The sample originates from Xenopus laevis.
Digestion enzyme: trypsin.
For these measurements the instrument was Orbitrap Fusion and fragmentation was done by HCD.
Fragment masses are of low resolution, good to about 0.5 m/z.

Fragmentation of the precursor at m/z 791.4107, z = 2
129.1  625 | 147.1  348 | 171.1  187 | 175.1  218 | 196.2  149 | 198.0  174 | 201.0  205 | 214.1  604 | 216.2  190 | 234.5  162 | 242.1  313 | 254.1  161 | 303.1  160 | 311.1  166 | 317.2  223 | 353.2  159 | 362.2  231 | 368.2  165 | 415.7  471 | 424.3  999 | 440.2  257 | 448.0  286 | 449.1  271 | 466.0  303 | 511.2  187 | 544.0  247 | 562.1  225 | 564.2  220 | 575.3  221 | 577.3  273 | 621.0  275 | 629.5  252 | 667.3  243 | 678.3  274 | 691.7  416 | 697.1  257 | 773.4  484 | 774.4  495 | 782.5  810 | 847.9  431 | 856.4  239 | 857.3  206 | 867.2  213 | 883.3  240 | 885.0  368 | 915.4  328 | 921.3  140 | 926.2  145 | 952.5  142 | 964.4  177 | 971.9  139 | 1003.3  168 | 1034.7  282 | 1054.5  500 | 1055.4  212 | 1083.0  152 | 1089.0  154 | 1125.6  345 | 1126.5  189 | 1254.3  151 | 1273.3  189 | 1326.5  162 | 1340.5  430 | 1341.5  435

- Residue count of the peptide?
  14 residues long.

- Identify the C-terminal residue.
  Lysine, written K.

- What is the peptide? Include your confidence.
  QISQAYDVLSDSKK
Certainty: very likely

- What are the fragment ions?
  y1-H2O (129.1); y1 (147.1); a2 (214.1); b2 (242.1); b3-H2O (311.1); y3 (362.2); b4-NH3 (440.2); b5-NH3 (511.2); y5 (564.2); precursor-H2O²⁺ (782.5); y9 (1054.5); y9 iso1 (1055.4); y10 (1125.6); y10 iso1 (1126.5); y12 (1340.5); y12 iso1 (1341.5)

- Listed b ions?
  b2.

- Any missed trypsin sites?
  The peptide has 1, after K13.